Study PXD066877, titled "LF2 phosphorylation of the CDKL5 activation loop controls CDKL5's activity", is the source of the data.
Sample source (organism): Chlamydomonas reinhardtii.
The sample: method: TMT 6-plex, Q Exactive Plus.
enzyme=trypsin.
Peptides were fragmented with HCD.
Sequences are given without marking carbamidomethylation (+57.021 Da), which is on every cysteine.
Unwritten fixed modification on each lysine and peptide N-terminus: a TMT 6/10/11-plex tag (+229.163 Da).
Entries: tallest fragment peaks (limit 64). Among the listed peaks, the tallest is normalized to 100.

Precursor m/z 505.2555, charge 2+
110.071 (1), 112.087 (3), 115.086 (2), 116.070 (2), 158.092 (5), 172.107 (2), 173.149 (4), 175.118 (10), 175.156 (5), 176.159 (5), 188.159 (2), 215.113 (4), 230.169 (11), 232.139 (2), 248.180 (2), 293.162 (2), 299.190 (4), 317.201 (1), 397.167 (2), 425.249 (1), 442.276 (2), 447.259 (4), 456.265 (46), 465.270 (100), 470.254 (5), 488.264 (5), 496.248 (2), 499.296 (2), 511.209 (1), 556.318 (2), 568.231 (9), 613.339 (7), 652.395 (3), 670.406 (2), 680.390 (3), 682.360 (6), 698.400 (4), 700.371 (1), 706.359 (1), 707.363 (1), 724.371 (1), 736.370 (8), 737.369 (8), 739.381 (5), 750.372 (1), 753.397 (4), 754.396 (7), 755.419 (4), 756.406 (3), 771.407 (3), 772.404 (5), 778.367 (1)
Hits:
1. S[+79.9663]GGGPLGR 0.99
Modified residues: phosphorylation on S1; Precursor mass error: +0.8 ppm; Intensity explained: 37%; Organism: Chlamydomonas reinhardtii; Neutral mass: 1008.496 Da; Stretches of unproven order: P5-L6
Marked peaks:
112.087: imm(R-NH3)
158.092: y1-NH3
175.118: y1
215.113: y2-NH3
230.169: tag ion
232.139: y2
397.167: b1
425.249: y4-NH3
442.276: y4
456.265: precursor-H3PO4^2+
470.254: b4-H3PO4
496.248: precursor-H2O^2+
499.296: y5
511.209: b3
556.318: y6
568.231: b4
613.339: y7
680.390: b6-H3PO4
750.372: a6
778.367: b6